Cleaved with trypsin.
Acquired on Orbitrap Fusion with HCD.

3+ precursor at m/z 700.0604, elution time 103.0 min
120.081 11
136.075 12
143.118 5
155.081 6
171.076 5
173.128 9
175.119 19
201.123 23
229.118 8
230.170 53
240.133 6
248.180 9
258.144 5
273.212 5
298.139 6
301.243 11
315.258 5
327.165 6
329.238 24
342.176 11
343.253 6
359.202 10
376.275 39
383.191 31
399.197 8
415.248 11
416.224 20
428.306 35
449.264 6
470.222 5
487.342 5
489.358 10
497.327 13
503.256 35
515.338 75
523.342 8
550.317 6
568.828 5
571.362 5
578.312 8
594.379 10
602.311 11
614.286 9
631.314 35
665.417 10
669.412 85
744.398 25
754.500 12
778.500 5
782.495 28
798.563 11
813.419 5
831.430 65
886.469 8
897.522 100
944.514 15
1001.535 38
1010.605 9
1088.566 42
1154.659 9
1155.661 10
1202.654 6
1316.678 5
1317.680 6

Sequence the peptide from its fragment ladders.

A neutral mass of 2097.159 Da follows from the precursor at m/z 700.0604 with charge 3+.

y series | from C-terminus | start H2O + H+ (19.018):
y1 175.119: +156.101 = R
y3 359.202: +184.083 = a gap that could be P + S
y4 416.224: +57.022 = G
y5 503.256: +87.032 = S
y6 631.314: +128.058 = Q
y7 744.398: +113.084 = L/I
y8 831.430: +87.032 = S
y9 944.514: +113.084 = L/I
y10 1001.535: +57.021 = G
y11 1088.566: +87.031 = S
y13 1316.678: +228.112 = a gap that could be D + L/I, or E + V, or M + P
Gap between the last y ion and the whole peptide (MH+): 781.49 = an open gap

b series, N-terminal residue first, counted from a proton (1.007):
b1 329.238: +328.231 = V with the terminal +229.16
b2 428.306: +99.068 = V
b3 515.338: +87.032 = S
b5 669.412: +154.074 = a gap that could be G + P
b6 782.495: +113.083 = L/I
b7 897.522: +115.027 = D
b8 1010.605: +113.083 = L/I
b10 1154.659: +144.054 = a gap that could be G + S

Reading, N- to C-terminus: (+229.16)-VVS(154.074 Da)LDLSGLSLQSG(184.083 Da)R (unresolved stretches are given as masses). Each L may be isoleucine.

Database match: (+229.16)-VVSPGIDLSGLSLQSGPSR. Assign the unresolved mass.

154.074: PG, 154.074 by calculation
184.083: PS, 184.085 by calculation
Peptide mass: 2097.163 Da (calculated).

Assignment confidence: very high
Peak labels: 155.081 [int(PG)] | 173.128 [int(LS-CO)] | 175.119 [y1] | 201.123 [int(LS)] | 229.118 [int(ID)] | 230.170 [cleaved tag] | 240.133 [int(LSG-H2O)] | 258.144 [int(LSG)] | 301.243 [a1] | 329.238 [b1] | 342.176 [y3-NH3] | 359.202 [y3] | 383.191 [int(PGID)] | 399.197 [y4-NH3] | 416.224 [y4] | 428.306 [b2] | 487.342 [a3] | 497.327 [b3-H2O] | 503.256 [y5] | 515.338 [b3] | 594.379 [b4-H2O] | 614.286 [y6-NH3] | 631.314 [y6] | 669.412 [b5] | 744.398 [y7] | 754.500 [a6] | 782.495 [b6] | 813.419 [y8-H2O] | 831.430 [y8] | 897.522 [b7] | 944.514 [y9] | 1001.535 [y10] | 1010.605 [b8] | 1088.566 [y11] | 1154.659 [b10] | 1155.661 [b10 isotope] | 1316.678 [y13] | 1317.680 [y13 isotope]